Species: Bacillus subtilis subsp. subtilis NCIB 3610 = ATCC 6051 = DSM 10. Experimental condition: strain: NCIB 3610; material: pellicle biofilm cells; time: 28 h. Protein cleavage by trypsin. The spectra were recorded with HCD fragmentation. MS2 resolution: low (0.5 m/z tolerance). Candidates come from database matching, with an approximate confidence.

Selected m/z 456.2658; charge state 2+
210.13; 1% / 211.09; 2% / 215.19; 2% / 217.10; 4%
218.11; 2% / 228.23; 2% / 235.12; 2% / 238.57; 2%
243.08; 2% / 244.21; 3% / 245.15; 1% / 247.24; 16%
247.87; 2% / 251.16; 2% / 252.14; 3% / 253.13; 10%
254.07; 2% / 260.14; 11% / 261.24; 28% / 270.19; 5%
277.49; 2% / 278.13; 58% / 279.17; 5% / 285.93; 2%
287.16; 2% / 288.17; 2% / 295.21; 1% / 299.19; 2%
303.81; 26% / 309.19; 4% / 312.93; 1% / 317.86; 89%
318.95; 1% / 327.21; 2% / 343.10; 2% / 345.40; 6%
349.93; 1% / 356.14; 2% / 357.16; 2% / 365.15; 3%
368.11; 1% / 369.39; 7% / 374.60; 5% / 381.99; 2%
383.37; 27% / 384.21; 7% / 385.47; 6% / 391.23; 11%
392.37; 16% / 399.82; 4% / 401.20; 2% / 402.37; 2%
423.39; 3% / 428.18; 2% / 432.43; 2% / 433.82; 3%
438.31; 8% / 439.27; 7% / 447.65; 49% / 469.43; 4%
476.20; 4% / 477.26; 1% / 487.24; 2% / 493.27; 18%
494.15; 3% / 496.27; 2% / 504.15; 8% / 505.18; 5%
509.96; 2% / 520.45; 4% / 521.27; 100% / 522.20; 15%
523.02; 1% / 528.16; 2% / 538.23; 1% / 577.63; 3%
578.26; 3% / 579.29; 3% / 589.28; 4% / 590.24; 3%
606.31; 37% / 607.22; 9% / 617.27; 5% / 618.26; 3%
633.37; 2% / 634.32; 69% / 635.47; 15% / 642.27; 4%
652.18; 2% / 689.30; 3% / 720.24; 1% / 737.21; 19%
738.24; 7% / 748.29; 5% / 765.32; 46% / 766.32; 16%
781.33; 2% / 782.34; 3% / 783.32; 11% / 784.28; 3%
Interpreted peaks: 252.14 -> b2-18 | 253.13 -> b2-17 | 260.14 -> y2-18 | 261.24 -> b4^2 or y2-17 | 270.19 -> b2 | 278.13 -> y2 | 317.86 -> b5^2 | 383.37 -> b6^2 | 391.23 -> y3 | 447.65 -> precursor-18^2 | 493.27 -> a4 | 521.27 -> b4 | 522.20 -> b4 iso1 | 634.32 -> b5 | 635.47 -> b5 iso1 | 642.27 -> y5 | 765.32 -> b6 | 766.32 -> b6 iso1
Top hit: IRNHLMK (0.99)
Formula: C39H70N14O9S
Precursor mass error: -0.0 ppm
Bonds covered: 4 of 6
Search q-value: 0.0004
Source protein: Septum site-determining protein MinD (minD, Q01464)
Position in protein: 176-182
Protein's organism: Bacillus subtilis
Observed mass: 910.517 Da
Order not fixed by the main ion series: I1-R2, N3-H4